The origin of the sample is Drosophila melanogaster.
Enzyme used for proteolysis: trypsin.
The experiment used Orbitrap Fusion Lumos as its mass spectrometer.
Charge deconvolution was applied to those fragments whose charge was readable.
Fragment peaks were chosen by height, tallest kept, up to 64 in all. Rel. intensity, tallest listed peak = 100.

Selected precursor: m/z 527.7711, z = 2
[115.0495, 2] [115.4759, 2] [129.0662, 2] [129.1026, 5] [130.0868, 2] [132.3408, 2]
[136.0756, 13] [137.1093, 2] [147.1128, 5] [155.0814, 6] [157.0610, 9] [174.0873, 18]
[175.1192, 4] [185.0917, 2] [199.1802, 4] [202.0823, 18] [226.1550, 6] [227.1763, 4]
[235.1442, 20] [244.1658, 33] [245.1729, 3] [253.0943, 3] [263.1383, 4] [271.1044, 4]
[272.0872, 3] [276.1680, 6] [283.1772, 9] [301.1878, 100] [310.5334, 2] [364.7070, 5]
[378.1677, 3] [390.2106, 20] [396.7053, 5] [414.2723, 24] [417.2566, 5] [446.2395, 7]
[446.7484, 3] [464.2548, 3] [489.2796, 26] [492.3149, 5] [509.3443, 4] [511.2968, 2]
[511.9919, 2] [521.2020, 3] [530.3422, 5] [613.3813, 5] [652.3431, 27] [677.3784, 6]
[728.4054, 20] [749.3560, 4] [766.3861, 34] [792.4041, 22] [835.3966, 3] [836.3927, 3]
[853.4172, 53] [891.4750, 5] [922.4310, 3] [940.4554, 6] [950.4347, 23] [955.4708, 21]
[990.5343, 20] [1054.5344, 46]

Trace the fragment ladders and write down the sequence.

Precursor record: m/z 527.7711 | charge 2+ | neutral mass 1053.528 Da.

y series, read from the C-terminus, starting from water plus a proton (19.018):
y1 147.1128: +128.0950 = K
y3 417.2566: +270.1438 = perhaps N + R (order unknown)
y4 530.3422: +113.0856 = L/I
y5 677.3784: +147.0362 = M(+15.99)
y6 792.4041: +115.0257 = D
y7 955.4708: +163.0667 = Y
From the final y ion to the whole peptide (MH+): 99.06 = V

We read the b series from the N-terminus, starting from a proton (1.007):
b2 263.1383: +262.1310 = perhaps V + Y (order unknown)
b3 378.1677: +115.0294 = D

What the steps support is VYDM(ox)L<270.1438>K; they leave the rest open. Any L could be I.

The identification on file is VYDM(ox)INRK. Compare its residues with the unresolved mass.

- NR: calculated 270.144, observed 270.1438
Whole peptide: calculated 1053.528 Da, measured 1053.528.

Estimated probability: 99%
Ions assigned:
- 129.1026: y1-H2O
- 130.0868: y1-NH3
- 136.0756: Y immonium
- 147.1128: y1
- 235.1442: a2
- 263.1383: b2
- 364.7070: y6-CH4SO^2+
- 378.1677: b3
- 396.7053: y6^2+
- 417.2566: y3
- 530.3422: y4
- 613.3813: y5-CH4SO
- 677.3784: y5
- 728.4054: y6-CH4SO
- 792.4041: y6
- 891.4750: y7-CH4SO
- 955.4708: y7
- 1054.5344: prec